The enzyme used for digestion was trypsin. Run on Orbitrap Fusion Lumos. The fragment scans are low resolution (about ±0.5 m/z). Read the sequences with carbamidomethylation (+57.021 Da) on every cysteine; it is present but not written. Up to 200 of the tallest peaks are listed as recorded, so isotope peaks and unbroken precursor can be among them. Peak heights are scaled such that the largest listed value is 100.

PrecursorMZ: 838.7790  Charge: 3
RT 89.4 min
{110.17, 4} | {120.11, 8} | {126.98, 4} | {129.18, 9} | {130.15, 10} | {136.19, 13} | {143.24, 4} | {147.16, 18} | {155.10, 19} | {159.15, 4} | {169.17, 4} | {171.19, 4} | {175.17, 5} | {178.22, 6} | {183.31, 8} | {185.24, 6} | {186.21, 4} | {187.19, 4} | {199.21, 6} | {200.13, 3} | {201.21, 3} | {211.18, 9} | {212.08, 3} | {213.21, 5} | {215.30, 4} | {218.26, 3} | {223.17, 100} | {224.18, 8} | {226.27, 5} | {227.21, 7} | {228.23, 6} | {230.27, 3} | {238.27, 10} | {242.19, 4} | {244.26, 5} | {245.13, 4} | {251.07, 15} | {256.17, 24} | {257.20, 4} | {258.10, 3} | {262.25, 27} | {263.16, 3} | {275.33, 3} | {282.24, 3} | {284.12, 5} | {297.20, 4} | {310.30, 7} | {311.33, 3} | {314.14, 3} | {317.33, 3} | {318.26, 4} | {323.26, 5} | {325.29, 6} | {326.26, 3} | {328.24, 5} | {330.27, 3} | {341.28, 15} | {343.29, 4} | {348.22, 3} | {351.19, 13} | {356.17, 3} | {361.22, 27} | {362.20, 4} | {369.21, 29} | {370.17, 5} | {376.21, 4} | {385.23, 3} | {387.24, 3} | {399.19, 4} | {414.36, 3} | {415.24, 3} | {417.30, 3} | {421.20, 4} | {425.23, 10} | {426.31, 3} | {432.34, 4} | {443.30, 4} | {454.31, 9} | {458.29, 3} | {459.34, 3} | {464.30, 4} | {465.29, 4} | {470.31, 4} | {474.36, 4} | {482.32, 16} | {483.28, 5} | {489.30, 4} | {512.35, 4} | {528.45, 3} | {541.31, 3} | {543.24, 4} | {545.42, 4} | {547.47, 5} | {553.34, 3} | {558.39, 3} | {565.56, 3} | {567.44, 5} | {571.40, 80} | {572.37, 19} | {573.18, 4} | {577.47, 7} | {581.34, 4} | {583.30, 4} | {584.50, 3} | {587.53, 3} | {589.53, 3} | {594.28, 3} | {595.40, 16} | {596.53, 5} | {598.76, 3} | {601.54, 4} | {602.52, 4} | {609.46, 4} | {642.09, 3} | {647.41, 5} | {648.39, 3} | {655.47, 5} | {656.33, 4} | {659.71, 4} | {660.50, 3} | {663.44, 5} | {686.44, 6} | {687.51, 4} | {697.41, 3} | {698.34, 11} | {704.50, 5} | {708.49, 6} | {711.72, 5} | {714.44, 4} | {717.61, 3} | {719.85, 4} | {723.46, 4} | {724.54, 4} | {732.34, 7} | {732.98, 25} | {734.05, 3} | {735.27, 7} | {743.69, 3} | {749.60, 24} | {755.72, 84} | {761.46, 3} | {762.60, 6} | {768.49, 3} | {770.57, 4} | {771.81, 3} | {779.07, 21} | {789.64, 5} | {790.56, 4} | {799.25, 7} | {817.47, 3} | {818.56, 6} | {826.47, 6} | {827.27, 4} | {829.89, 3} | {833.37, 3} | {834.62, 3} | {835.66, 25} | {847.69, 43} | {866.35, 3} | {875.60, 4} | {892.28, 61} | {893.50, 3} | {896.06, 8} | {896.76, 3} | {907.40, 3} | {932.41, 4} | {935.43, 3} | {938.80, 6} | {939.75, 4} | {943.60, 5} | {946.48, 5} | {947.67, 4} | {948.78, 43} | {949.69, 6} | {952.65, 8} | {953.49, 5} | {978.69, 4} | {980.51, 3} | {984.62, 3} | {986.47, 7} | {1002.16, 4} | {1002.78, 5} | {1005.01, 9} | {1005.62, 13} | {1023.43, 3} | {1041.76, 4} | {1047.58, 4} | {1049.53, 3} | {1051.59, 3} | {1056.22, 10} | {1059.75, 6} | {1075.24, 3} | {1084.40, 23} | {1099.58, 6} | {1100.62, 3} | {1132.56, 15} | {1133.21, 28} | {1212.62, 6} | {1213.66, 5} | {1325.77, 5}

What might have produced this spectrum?
SYPGTLILISHDRDFLDPIVDK
P(correct): 99%
Competing matches: none close

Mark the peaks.
110.17 [imm H]; 120.11 [imm F]; 129.18 [y1-H2O]; 130.15 [y1-NH3]; 136.19 [imm Y]; 147.16 [y1]; 223.17 [a2]; 251.07 [b2]; 262.25 [y2]; 348.22 [b3]; 361.22 [y3]; 362.20 [y3 isotope]; 474.36 [y4]; 571.40 [y5]; 572.37 [y5 isotope]; 595.40 [y15^3+]; 686.44 [y6]; 687.51 [y6 isotope]; 732.34 [b7]; 755.72 [y20^3+]; 779.07 [y13^2+]; 835.66 [y14^2+]; 892.28 [y15^2+]; 948.78 [y16^2+]; 1005.01 [y17^2+]; 1084.40 [y19^2+]; 1132.56 [y20^2+]

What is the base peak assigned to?
That peak, m/z 223.17, is a2: the first 2 residues (SY), charge 1+, minus CO.

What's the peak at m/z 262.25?
The peak at m/z 262.25 is assigned to y2, which represents the last 2 residues (DK), charge 1+.

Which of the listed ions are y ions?
y1, y2, y3, y4, y5, y6, y13, y14, y15, y16, y17, y19 and y20.